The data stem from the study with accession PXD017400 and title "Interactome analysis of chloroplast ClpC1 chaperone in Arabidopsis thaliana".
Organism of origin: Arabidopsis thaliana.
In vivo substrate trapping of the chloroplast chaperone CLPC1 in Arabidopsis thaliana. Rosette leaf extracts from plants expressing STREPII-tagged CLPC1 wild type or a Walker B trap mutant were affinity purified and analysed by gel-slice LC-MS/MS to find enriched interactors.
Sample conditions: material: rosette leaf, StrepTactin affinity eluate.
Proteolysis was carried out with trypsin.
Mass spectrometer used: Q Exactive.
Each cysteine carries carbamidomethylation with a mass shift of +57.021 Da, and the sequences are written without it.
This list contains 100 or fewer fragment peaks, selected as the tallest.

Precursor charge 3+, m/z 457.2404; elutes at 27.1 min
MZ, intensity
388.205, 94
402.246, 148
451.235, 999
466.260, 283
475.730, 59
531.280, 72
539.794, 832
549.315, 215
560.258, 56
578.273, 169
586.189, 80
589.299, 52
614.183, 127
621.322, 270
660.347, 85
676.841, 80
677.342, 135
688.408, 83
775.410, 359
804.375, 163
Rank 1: QYFRPEFLNR 0.99
PTMs: none
Monoisotopic mass: 1368.6939 Da
Backbone bonds with an ion: 6 of 9
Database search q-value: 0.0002
Order not fixed by the main ion series: P5-E6, L8-R10
Peak labels: y6++ 388.21 | y3 402.25 | precursor-H2O+++ 451.24 | y7++ 466.26 | b7-H2O++ 475.73 | y8-NH3++ 531.28 | y8++ 539.79 | y4 549.32 | b4-NH3 578.27 | b9-H2O++ 589.30 | y9++ 621.32 | y5-H2O 660.35 | y6 775.41 | b6-NH3 804.38